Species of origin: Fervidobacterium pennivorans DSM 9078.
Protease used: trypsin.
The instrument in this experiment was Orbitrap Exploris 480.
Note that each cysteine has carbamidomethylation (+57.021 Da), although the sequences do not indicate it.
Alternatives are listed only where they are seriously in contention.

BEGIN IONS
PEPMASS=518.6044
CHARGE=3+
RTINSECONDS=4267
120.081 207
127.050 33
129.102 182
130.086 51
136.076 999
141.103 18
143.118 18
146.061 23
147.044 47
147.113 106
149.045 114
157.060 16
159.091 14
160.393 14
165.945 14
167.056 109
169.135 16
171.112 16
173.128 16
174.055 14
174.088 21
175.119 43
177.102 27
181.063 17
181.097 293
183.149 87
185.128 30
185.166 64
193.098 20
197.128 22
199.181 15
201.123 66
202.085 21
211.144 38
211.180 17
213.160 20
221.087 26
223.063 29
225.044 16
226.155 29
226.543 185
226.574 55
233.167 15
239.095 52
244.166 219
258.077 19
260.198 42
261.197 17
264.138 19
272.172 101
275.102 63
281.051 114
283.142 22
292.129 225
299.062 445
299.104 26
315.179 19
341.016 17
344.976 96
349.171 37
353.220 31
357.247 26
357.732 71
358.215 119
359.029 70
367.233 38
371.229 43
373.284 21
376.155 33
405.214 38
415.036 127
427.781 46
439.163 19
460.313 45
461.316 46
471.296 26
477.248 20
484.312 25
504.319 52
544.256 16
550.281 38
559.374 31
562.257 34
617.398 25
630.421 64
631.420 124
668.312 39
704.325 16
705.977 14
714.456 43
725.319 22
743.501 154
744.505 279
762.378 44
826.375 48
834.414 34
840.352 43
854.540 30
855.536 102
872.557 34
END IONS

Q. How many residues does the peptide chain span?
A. Number of residues: 14.

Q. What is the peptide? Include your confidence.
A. {"GDKGFGYDPIFIPK": 0.99}

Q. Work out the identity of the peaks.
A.
ion	m/z
Y immonium	136.076
y2	244.166
F immonium	120.081
y1-H2O	129.102
PIF internal	358.215
y1	147.113
y6^2+	357.732
y4	504.319
y1-NH3	130.086
b8	840.352
y6	714.456
b6	562.257
y2-H2O	226.155
y3	357.247
PIFI internal	471.296
y5	617.398
b3-H2O	283.142
b7	725.319
b6-H2O	544.256
Another precursor seems to contribute: YQLAVSLLK/2 at m/z 517.82, with y2 260.198, b2 292.129, y3 373.284, b3 405.214, y4 460.313, y6 630.421, y7 743.501